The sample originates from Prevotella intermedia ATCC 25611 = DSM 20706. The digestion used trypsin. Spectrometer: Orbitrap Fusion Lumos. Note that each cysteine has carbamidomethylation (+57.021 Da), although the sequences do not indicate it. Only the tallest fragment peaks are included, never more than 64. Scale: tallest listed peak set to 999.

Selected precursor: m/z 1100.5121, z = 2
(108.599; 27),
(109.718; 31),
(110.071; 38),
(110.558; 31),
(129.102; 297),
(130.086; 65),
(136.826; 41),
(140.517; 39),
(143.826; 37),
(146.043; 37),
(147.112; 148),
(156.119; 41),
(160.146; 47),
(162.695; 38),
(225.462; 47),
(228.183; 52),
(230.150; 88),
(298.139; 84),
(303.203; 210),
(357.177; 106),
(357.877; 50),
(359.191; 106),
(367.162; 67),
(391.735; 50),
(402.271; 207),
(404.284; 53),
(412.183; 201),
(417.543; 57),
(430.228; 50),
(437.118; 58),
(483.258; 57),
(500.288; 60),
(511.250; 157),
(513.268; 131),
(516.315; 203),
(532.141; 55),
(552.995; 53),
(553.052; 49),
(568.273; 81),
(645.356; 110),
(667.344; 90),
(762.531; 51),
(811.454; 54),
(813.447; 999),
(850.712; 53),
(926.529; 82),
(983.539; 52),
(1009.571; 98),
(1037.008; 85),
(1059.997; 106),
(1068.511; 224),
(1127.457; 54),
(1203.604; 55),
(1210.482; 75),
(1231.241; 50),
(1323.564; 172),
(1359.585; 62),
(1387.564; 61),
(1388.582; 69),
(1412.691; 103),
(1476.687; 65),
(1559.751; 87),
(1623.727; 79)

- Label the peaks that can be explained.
  129.102 → y(1)-H2O
130.086 → y(1)-NH3
147.112 → y(1)
230.150 → b(2)
298.139 → internal PAE
303.203 → y(3)
359.191 → b(3)
402.271 → y(4)
412.183 → internal PAEN
430.228 → b(4)
437.118 → internal CEM[Oxidation]
511.250 → internal PAENV
513.268 → b(5)-CH4SO
516.315 → y(5)
568.273 → internal PAENVG
645.356 → y(6)
813.447 → y(8)
926.529 → y(9)
1009.571 → y(10)-CH4SO
1068.511 → prec-CH4SO(2+)
1127.457 → b(9)
1210.482 → b(10)-CH4SO
1323.564 → b(11)-CH4SO
1387.564 → b(11)
1412.691 → y(13)-CH4SO
1476.687 → y(13)
1559.751 → y(14)-CH4SO

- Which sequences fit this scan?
  TKEAM[Oxidation]FNCEM[Oxidation]IPAENVGVK
Reliability: 0.99